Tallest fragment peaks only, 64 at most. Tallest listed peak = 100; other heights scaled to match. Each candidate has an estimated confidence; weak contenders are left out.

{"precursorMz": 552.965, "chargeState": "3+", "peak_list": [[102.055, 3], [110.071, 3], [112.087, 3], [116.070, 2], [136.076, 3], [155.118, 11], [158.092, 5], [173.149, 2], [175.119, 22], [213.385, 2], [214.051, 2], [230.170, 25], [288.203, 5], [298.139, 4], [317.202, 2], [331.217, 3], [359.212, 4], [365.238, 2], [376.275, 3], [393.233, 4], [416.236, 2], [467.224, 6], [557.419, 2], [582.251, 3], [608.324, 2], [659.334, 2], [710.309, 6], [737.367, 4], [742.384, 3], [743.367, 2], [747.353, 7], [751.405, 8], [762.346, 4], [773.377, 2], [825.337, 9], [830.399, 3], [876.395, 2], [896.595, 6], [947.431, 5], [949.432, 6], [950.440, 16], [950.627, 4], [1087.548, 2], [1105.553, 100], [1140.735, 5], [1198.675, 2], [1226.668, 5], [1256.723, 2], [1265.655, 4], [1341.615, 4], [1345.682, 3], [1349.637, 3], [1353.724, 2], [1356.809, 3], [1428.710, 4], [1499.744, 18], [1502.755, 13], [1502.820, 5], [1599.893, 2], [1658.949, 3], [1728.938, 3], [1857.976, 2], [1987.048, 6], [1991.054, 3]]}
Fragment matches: 175.119 [y1]; 393.233 [b1]; 608.324 [b3]; 737.367 [b4]; 1353.724 [b7]; 158.092 [y1-NH3]; 365.238 [a1]; 102.055 [Imm-E]; 112.087 [Imm-R-NH3]; 136.076 [Imm-Y]; 230.170 [intact tag]
Sequence: [TMT6plex]-YSQEMK[TMT6plex]QER (90%)
Share of listed intensity explained: 19% | Cleavages seen: 5 of 8 | Neutral mass: 1655.873 Da | Order not shown by the fragments: S2-Q3, M5-Q7

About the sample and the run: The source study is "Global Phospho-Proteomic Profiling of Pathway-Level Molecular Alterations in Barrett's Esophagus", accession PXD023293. The origin of the sample is Homo sapiens. Experimental condition: material: esophageal biopsy; multiplexed: Barrett's esophagus, paired adjacent normal and non-Barrett's control biopsies. The proteins underwent trypsin digestion. Tandem mass spectra were obtained on Q Exactive HF-X. Fragment m/z values are singly charged equivalents where a charge could be assigned, and as recorded otherwise.